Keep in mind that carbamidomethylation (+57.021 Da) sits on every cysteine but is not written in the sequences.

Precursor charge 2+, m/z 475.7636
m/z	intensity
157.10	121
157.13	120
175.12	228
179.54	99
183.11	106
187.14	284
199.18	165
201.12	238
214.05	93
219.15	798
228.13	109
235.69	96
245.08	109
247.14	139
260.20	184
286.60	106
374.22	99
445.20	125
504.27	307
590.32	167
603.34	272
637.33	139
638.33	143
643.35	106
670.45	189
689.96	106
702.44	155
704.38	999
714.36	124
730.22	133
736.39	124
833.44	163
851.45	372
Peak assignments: 260.20 -> y2; 504.27 -> y4; 603.34 -> y5; 704.38 -> y6; 851.45 -> y7; 247.14 -> b2; 833.44 -> y7-H2O; 219.15 -> a2; 183.11 -> int(TV-H2O); 201.12 -> int(TV); 245.08 -> int(DE)
Candidates:
1. VFTVDELK (prob. 0.99)
Mods: none; Theoretical neutral mass: 949.5120 Da; Precursor mass error: +0.6 ppm; Cleavages seen: 5 of 7; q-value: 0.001; Observed mass: 949.513 Da; Residues whose order the peaks leave open: D5-E6, L7-K8

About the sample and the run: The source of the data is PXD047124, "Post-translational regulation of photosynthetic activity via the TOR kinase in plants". The sample was sourced from Nicotiana benthamiana. Sample details: material: leaf; treatment: biotin labelling; extract: streptavidin enrichment of biotinylated proteins. Peptides were produced with trypsin as the protease. The instrument in this experiment was Q Exactive; ions were fragmented by HCD.